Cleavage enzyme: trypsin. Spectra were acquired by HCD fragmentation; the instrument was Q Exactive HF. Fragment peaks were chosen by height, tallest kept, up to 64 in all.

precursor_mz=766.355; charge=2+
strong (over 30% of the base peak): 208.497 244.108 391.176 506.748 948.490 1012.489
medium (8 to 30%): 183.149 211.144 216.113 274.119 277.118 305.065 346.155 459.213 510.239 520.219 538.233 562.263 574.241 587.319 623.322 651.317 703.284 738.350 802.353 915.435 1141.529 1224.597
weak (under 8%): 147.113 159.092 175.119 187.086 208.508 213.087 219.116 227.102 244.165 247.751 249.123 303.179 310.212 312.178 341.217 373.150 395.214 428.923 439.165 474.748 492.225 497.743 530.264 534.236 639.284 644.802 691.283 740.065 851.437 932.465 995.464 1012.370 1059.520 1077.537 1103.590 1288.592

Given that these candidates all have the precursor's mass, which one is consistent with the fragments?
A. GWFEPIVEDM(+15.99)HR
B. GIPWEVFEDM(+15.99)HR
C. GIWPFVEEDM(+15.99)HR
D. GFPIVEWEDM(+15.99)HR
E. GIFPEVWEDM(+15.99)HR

Select A (GWFEPIVEDM(+15.99)HR). Totals of matched b and y ions: 15 for A, 5 for B, 5 for C, 5 for D and 5 for E.

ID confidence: 99%
Peak assignments:
1012.489 y8
244.108 b2
948.490 y8-CH4SO
506.748 y8^2
391.176 b3
277.118 int. FE
802.353 y6
703.284 y5
216.113 a2
183.149 int. PI-CO
1141.529 y9
510.239 y4-CH4SO
915.435 y7
211.144 int. PI
562.263 y9-H2O^2
459.213 y3
738.350 y6-CH4SO
574.241 y4
520.219 b4
1224.597 y10-CH4SO
175.119 y1
249.123 int. FE-CO
1077.537 y9-CH4SO
1288.592 y10
474.748 y8-CH4SO^2
492.225 a4
851.437 y7-CH4SO
312.178 y2
395.214 y3-CH4SO
159.092 Imm-W
639.284 y5-CH4SO
310.212 int. PIV
644.802 y10^2
995.464 y8-NH3
497.743 y8-H2O^2
227.102 int. EP